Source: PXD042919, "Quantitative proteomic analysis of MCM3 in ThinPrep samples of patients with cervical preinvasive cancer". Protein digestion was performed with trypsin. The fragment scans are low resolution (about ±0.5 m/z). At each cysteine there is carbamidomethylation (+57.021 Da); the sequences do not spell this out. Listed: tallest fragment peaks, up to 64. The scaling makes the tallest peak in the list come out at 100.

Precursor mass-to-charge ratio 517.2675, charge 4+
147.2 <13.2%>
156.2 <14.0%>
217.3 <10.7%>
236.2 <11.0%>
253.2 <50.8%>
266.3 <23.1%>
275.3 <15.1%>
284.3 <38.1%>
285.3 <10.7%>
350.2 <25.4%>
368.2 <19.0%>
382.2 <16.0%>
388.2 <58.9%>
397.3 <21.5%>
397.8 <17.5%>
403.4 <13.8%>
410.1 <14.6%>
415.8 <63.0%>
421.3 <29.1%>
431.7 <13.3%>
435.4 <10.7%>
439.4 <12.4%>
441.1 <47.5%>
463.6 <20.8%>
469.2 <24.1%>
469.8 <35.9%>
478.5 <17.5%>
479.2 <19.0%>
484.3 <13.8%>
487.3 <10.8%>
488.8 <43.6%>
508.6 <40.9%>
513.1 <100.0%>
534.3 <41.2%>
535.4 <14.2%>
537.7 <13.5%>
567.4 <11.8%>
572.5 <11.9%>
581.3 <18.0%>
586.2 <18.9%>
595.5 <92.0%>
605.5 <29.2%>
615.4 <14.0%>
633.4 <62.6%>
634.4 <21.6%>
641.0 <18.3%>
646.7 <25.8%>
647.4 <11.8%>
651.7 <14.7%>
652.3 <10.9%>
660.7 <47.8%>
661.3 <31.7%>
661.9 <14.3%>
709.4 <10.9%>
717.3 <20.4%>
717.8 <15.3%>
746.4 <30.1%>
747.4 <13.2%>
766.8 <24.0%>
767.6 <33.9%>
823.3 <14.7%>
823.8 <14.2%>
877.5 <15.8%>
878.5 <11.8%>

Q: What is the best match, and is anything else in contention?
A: DHDKSKGHFHMIVIHHK, 99%

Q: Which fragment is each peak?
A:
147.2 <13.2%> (y_1)
156.2 <14.0%> (?)
217.3 <10.7%> (?)
236.2 <11.0%> (?)
253.2 <50.8%> (b_2)
266.3 <23.1%> (?)
275.3 <15.1%> (?)
284.3 <38.1%> (y_2)
285.3 <10.7%> (?)
350.2 <25.4%> (b_3-H2O)
368.2 <19.0%> (b_3)
382.2 <16.0%> (?)
388.2 <58.9%> (y_9+++)
397.3 <21.5%> (?)
397.8 <17.5%> (?)
403.4 <13.8%> (?)
410.1 <14.6%> (?)
415.8 <63.0%> (?)
421.3 <29.1%> (y_3)
431.7 <13.3%> (?)
435.4 <10.7%> (?)
439.4 <12.4%> (?)
441.1 <47.5%> (b_11+++)
463.6 <20.8%> (?)
469.2 <24.1%> (?)
469.8 <35.9%> (?)
478.5 <17.5%> (?)
479.2 <19.0%> (?)
484.3 <13.8%> (?)
487.3 <10.8%> (?)
488.8 <43.6%> (?)
508.6 <40.9%> (?)
513.1 <100.0%> (precursor-H2O++++)
534.3 <41.2%> (y_4)
535.4 <14.2%> (y_4 M+1)
537.7 <13.5%> (?)
567.4 <11.8%> (?)
572.5 <11.9%> (?)
581.3 <18.0%> (y_9++)
586.2 <18.9%> (?)
595.5 <92.0%> (b_10++)
605.5 <29.2%> (?)
615.4 <14.0%> (y_5-H2O)
633.4 <62.6%> (y_5)
634.4 <21.6%> (y_5 M+1)
641.0 <18.3%> (?)
646.7 <25.8%> (?)
647.4 <11.8%> (?)
651.7 <14.7%> (?)
652.3 <10.9%> (?)
660.7 <47.8%> (b_11++)
661.3 <31.7%> (?)
661.9 <14.3%> (?)
709.4 <10.9%> (?)
717.3 <20.4%> (b_12++)
717.8 <15.3%> (?)
746.4 <30.1%> (y_6)
747.4 <13.2%> (y_6 M+1)
766.8 <24.0%> (b_13++)
767.6 <33.9%> (?)
823.3 <14.7%> (?)
823.8 <14.2%> (b_14++)
877.5 <15.8%> (y_7)
878.5 <11.8%> (?)

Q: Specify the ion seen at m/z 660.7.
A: m/z 660.7 is labelled b_11++, which refers to the first 11 residues (DHDKSKGHFHM), charge 2+.